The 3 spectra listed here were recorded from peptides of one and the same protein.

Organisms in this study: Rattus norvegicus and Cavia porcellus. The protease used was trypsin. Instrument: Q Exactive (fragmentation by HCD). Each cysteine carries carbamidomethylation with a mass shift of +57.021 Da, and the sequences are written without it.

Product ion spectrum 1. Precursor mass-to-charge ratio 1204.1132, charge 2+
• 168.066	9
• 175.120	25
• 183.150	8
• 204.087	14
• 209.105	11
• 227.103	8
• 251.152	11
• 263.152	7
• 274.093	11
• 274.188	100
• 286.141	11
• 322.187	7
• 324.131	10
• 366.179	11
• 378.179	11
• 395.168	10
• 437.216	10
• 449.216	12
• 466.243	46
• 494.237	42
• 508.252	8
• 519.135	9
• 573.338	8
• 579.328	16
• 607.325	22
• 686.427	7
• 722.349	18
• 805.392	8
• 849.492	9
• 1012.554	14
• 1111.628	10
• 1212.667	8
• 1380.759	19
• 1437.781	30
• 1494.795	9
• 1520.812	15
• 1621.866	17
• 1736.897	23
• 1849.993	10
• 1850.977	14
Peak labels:
175.12	y1
209.11	AH internal
251.15	HL internal
274.19	y2
286.14	b3
322.19	AHL internal
324.13	DAH internal
366.18	HLD internal
395.17	ADAH internal
437.22	DAHL internal
466.24	a5
494.24	b5
573.34	y5
579.33	a6
607.33	b6
686.43	y6
722.35	b7
805.39	b8-H2O
849.49	y7
1012.55	y8
1111.63	y9
1212.67	y10
1380.76	y12
1437.78	y13
1520.81	y14-CH4SO
1621.87	y15-CH4SO
1736.90	y16-CH4SO
Rank 1: VADAHLDTM[Oxidation]GPATVYYLALDVR
Estimated confidence: high

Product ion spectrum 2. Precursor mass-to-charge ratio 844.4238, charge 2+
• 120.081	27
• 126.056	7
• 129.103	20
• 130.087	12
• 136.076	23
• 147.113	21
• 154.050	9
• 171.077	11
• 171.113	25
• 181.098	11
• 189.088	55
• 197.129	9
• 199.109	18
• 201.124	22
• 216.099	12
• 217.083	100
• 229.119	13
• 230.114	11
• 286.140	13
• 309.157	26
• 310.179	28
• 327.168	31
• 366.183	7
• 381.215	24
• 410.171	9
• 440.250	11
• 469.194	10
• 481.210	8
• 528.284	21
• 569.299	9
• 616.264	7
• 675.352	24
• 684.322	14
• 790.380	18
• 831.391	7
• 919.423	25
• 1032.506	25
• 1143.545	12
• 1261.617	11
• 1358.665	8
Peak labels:
120.08	imm. F
129.10	y1-H2O
130.09	y1-NH3
136.08	imm. Y
147.11	y1
171.11	PT-CO internal
181.10	PT-H2O internal
189.09	a2
199.11	PT internal
217.08	b2
230.11	TQ internal
309.16	PTQ-H2O internal
310.18	y2
327.17	PTQ internal
366.18	FFA internal
381.22	y3
410.17	DFF internal
440.25	LPTQ internal
481.21	DFFA internal
528.28	y4
569.30	PTQLE internal
675.35	y5
684.32	PTQLED internal
790.38	y6
919.42	y7
1032.51	y8
1143.55	y9-NH3
1261.62	y10
1358.67	y11
Rank 1: SELPTQLEDFFAYK
Estimated confidence: high

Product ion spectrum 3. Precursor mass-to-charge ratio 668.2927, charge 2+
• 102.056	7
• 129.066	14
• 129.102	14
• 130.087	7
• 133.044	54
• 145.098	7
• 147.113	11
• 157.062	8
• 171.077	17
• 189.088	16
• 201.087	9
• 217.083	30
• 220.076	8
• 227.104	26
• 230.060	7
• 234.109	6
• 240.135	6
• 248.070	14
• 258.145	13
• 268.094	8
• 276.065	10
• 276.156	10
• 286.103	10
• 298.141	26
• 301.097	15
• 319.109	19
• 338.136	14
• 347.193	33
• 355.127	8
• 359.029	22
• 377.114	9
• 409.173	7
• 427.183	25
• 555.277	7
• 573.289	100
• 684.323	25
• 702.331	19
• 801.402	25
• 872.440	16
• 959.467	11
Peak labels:
102.06	imm. E
129.10	y1-H2O
130.09	y1-NH3
133.04	imm. C(cam)
147.11	y1
189.09	a2
201.09	EA internal
217.08	b2
220.08	CS-CO internal
227.10	EP internal
230.06	CS-H2O internal
248.07	CS internal
258.15	y2-H2O
276.07	DC internal
276.16	y2
298.14	PEA internal
301.10	CSA-H2O internal
319.11	CSA internal
347.19	y3
377.11	b3
427.18	EPEA internal
555.28	y5-H2O
573.29	y5
684.32	y6-H2O
702.33	y6
801.40	y7
872.44	y8
959.47	y9
Rank 1: TDCSAVEPEAEK
Estimated confidence: high

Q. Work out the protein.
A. Histidine-rich glycoprotein (HRG, H0W2U2, Cavia porcellus).

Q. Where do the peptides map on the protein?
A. TDCSAVEPEAEK (33-44), VADAHLDTMGPATVYYLALDVR (64-85), SELPTQLEDFFAYK (451-464).

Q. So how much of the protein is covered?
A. covered=48; length=467 residues; coverage=10%